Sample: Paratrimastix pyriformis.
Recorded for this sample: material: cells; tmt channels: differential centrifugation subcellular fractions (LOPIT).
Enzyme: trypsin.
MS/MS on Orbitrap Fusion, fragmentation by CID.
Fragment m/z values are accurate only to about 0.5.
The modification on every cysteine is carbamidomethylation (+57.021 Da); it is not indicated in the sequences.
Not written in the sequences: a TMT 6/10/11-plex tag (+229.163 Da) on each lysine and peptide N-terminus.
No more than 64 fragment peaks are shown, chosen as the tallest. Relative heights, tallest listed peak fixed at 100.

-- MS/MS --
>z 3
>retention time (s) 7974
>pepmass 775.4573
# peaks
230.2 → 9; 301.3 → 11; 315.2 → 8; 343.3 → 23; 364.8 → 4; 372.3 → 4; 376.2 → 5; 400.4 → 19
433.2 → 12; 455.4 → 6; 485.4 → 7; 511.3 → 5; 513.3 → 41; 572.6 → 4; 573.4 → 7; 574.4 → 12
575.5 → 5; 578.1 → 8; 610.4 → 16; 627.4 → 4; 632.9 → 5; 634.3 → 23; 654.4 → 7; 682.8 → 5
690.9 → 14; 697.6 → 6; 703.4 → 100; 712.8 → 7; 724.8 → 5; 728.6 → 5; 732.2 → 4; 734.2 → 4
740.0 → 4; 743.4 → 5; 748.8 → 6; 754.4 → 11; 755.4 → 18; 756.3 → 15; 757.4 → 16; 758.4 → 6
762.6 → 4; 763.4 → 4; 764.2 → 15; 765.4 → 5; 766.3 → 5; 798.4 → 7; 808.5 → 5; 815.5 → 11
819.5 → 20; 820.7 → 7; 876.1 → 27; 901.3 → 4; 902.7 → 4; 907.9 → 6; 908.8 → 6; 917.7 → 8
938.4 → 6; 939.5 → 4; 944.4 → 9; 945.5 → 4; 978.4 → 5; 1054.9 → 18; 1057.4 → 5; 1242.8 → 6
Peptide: RDVEPISQLLEQIKPT 99%
PTMs: only the fixed ones; Calculated monoisotopic mass: 2323.3517 Da; Bonds covered: 8 of 15; Protein match: Glucosamine-6-phosphate deaminase (PAPYR_5649, A0ABQ8UHG3); Residues: 647-662; Taxon: Paratrimastix pyriformis; Measured neutral mass: 2323.350 Da; Order not shown by the fragments: R1-S7, P15-T16
Peak assignments: 513.3: b7++, 574.4: y3+, 575.5: y3+ M+1, 578.1: b8++, 634.3: b9++, 690.9: b10++, 703.4: b14+++, 755.4: b11++, 808.5: b5-H2O+, 815.5: y5+, 819.5: b12++, 876.1: b13++, 944.4: y6+, 945.5: y6+ M+1, 1054.9: b14++